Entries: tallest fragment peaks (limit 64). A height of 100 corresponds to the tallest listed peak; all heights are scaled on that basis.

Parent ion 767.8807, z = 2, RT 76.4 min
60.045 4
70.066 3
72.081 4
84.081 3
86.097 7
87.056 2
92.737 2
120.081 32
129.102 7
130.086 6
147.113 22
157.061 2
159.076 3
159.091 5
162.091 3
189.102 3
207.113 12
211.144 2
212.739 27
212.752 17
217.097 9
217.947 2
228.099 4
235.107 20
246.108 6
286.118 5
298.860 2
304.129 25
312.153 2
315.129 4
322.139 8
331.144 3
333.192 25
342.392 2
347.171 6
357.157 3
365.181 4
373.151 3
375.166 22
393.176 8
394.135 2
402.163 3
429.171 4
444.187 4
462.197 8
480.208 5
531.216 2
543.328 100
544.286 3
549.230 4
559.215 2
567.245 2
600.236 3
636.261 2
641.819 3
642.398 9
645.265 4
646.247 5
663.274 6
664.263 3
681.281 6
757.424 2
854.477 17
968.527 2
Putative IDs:
- FSSASSNPDVPIWK [almost certain, 99%]
Chemical formula: C70H103N17O22
Calculated monoisotopic mass: 1533.7464 Da
Bonds covered: 11 of 13
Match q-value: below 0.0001
From protein: Protein MEMO1 (CNAG_02444, J9VUM6)
Precursor neutral mass: 1533.747 Da
Order not shown by the fragments: F1-S2, P11-I12
Fragment annotation: 60.05 -> imm. S; 70.07 -> imm. P; 72.08 -> imm. V; 84.08 -> imm. K-NH3; 86.10 -> imm. L/I; 87.06 -> imm. N; 120.08 -> imm. F; 129.10 -> y1-H2O; 130.09 -> y1-NH3; 147.11 -> y1; 159.08 -> SA internal; 159.09 -> imm. W; 207.11 -> a2; 211.14 -> PI internal; 217.10 -> b2-H2O; 228.10 -> SSA-H2O internal; 235.11 -> b2; 246.11 -> SSA internal; 304.13 -> b3-H2O; 312.15 -> PDV internal; 322.14 -> b3; 333.19 -> y2; 365.18 -> a4; 375.17 -> b4-H2O; 393.18 -> b4; 462.20 -> b5-H2O; 480.21 -> b5; 543.33 -> y4; 549.23 -> b6-H2O; 567.25 -> b6; 641.82 -> y12-H2O 2+; 642.40 -> y5; 663.27 -> b7-H2O; 664.26 -> b7-NH3; 681.28 -> b7; 757.42 -> y6; 854.48 -> y7; 968.53 -> y8

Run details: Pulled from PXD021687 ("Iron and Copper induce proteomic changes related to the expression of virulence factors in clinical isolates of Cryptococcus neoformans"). Biological source: Cryptococcus neoformans VNI. Recorded for this sample: strain: clinical isolate 2807 (VNI); material: cytoplasmic protein extract of yeast cells; medium: minimal medium. Proteins were cut into peptides with trypsin. Measured on Q Exactive HF.